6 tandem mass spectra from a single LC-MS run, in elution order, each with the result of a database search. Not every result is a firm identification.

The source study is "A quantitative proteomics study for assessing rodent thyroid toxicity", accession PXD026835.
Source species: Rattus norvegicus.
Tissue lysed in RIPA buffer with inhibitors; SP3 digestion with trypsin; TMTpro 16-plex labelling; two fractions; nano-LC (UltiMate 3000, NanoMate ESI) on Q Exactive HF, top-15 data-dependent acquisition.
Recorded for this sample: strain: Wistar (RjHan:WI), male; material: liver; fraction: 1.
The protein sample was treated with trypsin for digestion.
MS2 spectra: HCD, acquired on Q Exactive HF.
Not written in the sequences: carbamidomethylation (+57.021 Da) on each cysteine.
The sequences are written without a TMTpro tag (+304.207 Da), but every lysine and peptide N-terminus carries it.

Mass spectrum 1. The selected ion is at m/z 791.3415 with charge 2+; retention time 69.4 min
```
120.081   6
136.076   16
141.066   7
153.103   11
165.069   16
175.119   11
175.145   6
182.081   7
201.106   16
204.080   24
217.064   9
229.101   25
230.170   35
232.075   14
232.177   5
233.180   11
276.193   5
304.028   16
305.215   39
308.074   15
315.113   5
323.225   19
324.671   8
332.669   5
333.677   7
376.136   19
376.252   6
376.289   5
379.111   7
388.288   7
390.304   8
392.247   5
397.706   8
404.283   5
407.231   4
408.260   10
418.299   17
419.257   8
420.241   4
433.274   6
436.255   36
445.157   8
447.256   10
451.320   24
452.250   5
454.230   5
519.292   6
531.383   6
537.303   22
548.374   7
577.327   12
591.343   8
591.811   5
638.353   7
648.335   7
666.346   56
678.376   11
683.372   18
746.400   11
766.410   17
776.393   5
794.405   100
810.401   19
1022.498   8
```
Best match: MTEQPMM(ox)CAY [95%]
Matched peaks:
Y immonium 136.08
y(1) 182.08
tag ion 305.22
internal PMM(ox) 376.14
internal M(ox)CA 379.11
a(1) 408.26
b(1) 436.26
b(2)-H2O 519.29
b(2) 537.30
a(3) 638.35
b(3)-H2O 648.34
b(3) 666.35
a(4) 766.41
b(4)-H2O 776.39
b(4) 794.41
b(6) 1022.50

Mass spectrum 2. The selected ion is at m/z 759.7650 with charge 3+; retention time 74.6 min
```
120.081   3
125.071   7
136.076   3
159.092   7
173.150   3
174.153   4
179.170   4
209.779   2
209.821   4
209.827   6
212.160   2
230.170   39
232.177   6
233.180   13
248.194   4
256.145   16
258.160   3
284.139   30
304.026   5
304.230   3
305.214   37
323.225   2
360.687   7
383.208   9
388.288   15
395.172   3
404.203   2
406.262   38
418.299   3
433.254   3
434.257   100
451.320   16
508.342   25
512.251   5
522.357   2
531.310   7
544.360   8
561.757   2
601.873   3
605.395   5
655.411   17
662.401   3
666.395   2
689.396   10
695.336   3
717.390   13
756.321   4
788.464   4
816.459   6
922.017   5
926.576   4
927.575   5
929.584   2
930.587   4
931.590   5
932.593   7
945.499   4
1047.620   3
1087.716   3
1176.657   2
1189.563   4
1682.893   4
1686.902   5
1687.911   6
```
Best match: EPWVEEDKFGK isolated at M+1 [99%]
Matched peaks:
F immonium 120.08
W immonium 159.09
internal PW-CO 256.15
internal PW 284.14
tag ion 305.21
internal PWV 383.21
a(1) 406.26
b(1) 434.26
y(1) 451.32
y(2) 508.34
internal PWVE 512.25
b(2) 531.31
y(4)++ 544.36
y(5)++ 601.87
y(3) 655.41
y(6)++ 666.40
a(3) 689.40
b(3) 717.39
internal PWVEED 756.32
a(4) 788.46
b(4) 816.46
y(10)++ 922.02
b(5) 945.50
y(4) 1087.72
b(7) 1189.56

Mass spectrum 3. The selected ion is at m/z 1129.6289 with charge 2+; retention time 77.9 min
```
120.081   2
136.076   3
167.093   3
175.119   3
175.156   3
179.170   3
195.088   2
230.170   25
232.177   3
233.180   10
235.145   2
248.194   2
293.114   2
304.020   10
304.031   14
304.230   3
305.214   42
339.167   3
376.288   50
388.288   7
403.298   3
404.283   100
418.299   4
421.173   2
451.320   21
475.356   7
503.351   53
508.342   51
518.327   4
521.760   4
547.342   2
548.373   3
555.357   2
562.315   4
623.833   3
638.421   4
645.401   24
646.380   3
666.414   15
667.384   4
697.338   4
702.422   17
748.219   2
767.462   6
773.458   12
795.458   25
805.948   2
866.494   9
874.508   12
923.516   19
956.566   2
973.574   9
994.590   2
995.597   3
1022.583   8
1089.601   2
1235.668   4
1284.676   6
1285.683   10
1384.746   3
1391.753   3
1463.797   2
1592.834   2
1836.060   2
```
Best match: VVYEAGVFDVTAGHGK isolated at M+1 [99%]
Matched peaks:
F immonium 120.08
Y immonium 136.08
internal GH-CO 167.09
internal GH 195.09
internal YE 293.11
tag ion 305.21
a(1) 376.29
b(1) 404.28
internal YEAG 421.17
y(1) 451.32
a(2) 475.36
b(2) 503.35
y(2) 508.34
a(3) 638.42
y(3) 645.40
b(3) 666.41
y(4) 702.42
a(4) 767.46
y(5) 773.46
b(4) 795.46
b(5) 866.49
y(6) 874.51
b(6) 923.52
y(7) 973.57
a(7) 994.59
a(7) iso1 995.60
b(7) 1022.58
y(9) 1235.67
b(9) 1284.68
b(9) iso1 1285.68
y(11) 1391.75

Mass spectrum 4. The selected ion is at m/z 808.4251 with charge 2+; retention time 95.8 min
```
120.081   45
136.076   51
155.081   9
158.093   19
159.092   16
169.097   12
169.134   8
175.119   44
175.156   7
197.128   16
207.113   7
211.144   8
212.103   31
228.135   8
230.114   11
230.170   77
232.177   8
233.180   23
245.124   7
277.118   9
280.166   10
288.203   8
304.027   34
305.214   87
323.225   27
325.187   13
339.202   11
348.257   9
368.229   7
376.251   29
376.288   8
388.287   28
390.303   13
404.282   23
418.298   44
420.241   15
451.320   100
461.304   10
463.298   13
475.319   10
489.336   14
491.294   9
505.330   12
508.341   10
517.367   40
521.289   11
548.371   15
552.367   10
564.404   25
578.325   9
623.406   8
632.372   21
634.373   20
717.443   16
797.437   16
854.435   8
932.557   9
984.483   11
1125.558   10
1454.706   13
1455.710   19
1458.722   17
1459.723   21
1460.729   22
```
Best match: WSFEELGSLSR isolated at M+1 [70%]
Matched peaks:
F immonium 120.08
y(1)-NH3 158.09
W immonium 159.09
y(1) 175.12
y(2)-NH3 245.12
tag ion 305.21
a(1) 463.30
b(1) 491.29
b(2) 578.33
y(6) 632.37
b(4) 854.44

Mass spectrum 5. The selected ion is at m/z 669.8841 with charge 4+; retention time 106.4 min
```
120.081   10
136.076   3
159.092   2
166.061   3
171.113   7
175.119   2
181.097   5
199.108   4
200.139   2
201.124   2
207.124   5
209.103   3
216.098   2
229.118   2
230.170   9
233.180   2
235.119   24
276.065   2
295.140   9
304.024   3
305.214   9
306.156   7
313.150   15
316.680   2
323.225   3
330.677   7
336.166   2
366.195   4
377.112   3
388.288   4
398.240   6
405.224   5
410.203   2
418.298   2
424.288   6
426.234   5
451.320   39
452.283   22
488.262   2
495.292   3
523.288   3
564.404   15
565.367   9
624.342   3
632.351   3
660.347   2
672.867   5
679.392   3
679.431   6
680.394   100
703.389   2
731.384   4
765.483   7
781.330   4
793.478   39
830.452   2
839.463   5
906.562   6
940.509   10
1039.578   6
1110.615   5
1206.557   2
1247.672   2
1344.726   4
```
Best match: FIDLIPTNLPHAVTCDIK isolated at M+1 [99%]
Matched peaks:
F immonium 120.08
internal AV 171.11
internal PT-H2O 181.10
internal PT 199.11
internal VT 201.12
internal PH-CO 207.12
internal HA 209.10
internal TN 216.10
internal ID 229.12
internal PH 235.12
internal CD 276.07
internal PTN-H2O 295.14
tag ion 305.21
internal PHA 306.16
internal PTN 313.15
internal TCD 377.11
internal PHAV 405.22
a(1) 424.29
internal IPTN 426.23
y(1) 451.32
b(1) 452.28
internal PTNLP 523.29
y(2) 564.40
b(2) 565.37
y(8)++ 624.34
internal PTNLPH 660.35
y(9)++ 672.87
y(3) 679.43
b(3) 680.39
a(4) 765.48
b(4) 793.48
y(4) 839.46
b(5) 906.56
y(5) 940.51
y(6) 1039.58
y(7) 1110.62
y(8) 1247.67
y(9) 1344.73

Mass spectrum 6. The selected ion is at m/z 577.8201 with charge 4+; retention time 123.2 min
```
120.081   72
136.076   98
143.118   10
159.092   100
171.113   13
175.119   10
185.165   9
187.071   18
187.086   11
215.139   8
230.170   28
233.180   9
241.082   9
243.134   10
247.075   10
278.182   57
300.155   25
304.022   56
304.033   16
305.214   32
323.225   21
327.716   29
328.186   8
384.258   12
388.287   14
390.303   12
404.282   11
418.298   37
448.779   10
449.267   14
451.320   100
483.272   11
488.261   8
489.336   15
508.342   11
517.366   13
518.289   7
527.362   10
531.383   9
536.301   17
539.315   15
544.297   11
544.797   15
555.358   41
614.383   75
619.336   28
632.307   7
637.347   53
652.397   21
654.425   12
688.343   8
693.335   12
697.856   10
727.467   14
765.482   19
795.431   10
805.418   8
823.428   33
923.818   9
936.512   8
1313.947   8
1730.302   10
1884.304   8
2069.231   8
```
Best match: SGSTWIGEIVDMIYK isolated at M+1 [99%]
Matched peaks:
Y immonium 136.08
W immonium 159.09
internal IGE 300.16
tag ion 305.21
internal IVD 328.19
b(2) 449.27
y(1) 451.32
b(3)-H2O 518.29
b(3) 536.30
y(2) 614.38
b(4)-H2O 619.34
b(4) 637.35
y(3) 727.47
a(5) 795.43
b(5)-H2O 805.42
b(5) 823.43
b(6) 936.51